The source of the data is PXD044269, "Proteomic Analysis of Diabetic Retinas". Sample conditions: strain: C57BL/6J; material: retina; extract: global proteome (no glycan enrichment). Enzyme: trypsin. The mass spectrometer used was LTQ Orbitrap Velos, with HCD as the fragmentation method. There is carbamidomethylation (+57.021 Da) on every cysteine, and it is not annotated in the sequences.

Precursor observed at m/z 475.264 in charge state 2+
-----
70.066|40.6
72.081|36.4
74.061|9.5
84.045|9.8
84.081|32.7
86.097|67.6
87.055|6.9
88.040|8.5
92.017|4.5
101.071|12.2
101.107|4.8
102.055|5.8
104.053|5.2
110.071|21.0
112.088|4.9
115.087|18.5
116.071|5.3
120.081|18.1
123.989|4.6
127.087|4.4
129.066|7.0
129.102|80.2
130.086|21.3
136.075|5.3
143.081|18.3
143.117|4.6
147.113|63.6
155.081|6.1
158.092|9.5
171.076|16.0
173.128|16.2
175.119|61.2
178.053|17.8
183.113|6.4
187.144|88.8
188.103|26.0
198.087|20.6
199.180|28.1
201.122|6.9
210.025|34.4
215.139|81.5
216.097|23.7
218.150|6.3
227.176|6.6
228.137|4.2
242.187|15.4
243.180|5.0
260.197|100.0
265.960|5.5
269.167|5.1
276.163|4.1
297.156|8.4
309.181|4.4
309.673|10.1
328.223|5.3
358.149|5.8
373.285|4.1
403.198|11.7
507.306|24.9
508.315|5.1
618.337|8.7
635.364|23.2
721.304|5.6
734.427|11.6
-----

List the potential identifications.
#1 NTVQGFKR: near certain, 99%

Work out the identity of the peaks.
175.119 y1; 72.081 imm V; 84.081 imm K-NH3; 188.103 a2; 507.306 y4; 216.097 b2; 635.364 y5; 198.087 b2-H2O; 120.081 imm F; 101.071 imm Q; 734.427 y6; 309.673 y5-NH3++; 84.045 imm Q-NH3; 158.092 y1-NH3; 74.061 imm T; 618.337 y5-NH3; 297.156 b3-H2O; 87.055 a1; 112.088 imm R-NH3; 101.107 imm K

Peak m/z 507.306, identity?
Peak at m/z 507.306, assigned y4: the last 4 residues (GFKR), charge 1+.

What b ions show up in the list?
b2.